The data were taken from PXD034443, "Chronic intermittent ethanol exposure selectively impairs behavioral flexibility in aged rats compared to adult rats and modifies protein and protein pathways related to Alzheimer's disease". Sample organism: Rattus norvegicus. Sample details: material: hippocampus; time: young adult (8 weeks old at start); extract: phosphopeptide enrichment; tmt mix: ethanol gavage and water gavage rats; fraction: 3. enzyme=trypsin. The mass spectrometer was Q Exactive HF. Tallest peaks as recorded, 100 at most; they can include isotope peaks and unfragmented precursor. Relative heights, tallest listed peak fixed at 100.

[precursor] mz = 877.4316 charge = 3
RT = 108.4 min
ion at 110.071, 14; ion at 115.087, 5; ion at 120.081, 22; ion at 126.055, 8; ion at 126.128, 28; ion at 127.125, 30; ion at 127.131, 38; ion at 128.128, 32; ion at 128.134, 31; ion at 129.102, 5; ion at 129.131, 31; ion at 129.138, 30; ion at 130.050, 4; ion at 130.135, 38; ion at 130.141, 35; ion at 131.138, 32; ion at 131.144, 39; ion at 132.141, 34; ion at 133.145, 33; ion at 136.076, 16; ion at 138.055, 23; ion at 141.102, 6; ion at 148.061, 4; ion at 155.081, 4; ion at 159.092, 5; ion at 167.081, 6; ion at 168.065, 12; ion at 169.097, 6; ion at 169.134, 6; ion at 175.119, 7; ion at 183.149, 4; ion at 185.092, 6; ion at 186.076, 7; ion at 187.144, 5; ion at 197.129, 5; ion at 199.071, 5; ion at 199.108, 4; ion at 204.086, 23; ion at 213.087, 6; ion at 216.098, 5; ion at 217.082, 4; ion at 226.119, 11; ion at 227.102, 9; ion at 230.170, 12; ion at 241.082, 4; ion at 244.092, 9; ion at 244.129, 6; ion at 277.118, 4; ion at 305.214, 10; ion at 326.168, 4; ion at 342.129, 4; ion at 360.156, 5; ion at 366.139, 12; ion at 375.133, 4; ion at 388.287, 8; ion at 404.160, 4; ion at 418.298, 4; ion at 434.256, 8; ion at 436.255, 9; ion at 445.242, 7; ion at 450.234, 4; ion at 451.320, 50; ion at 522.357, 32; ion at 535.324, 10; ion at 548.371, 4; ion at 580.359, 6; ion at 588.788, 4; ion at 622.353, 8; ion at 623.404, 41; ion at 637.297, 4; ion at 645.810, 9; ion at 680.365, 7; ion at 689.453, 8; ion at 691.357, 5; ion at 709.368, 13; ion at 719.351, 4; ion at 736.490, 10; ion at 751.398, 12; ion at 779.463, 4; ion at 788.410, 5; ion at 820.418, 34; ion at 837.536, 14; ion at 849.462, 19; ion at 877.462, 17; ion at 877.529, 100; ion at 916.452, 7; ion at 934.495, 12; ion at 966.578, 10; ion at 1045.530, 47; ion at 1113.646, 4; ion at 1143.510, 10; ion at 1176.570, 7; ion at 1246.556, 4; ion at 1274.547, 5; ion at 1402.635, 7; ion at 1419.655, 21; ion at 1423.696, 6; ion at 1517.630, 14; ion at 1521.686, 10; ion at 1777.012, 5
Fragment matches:
ion	m/z
y1 +K(+304.21)	451.320
y2 +A	522.357
y3 +T	623.404
y4 +L	736.490
y5 +T	837.536
y6 +E	966.578
y7 +F	1113.646
b1 +(+304.21)-M	436.255
b2 +V	535.324
b3 +S	622.353
b4 +E	751.398
b7 +S(+79.97)PQ	1143.510
b8 +M	1274.547
b10 +NE	1517.630
b5-H3PO4	820.418
b7-H3PO4	1045.530
b8-H3PO4	1176.570
b10-H3PO4	1419.655
a8	1246.556
SE-H2O internal	199.071
NE-CO internal	216.098
SE internal	217.082
PQ internal	226.119
NE internal	244.092
EF internal	277.118
MNE internal	375.133
immonium F	120.081
cleaved tag	305.214
reporter ion	126.128
reporter ion	127.125
reporter ion	127.131
reporter ion	128.128
reporter ion	128.134
reporter ion	129.131
reporter ion	129.138
reporter ion	130.135
reporter ion	130.141
reporter ion	131.138
reporter ion	131.144
reporter ion	132.141
reporter ion	133.145
Call: (+304.21)-MVSES(+79.97)PQMNEFETLTAK(+304.21) [0.99]
PTMs: a TMTpro tag on the N-terminus, phosphorylation on S5 and a TMTpro tag on K17
Molecular formula: C98[13C]14H183N22[15N]4O39PS2
Calculated monoisotopic mass: 2629.2666 Da
Mass error: +2.4 ppm
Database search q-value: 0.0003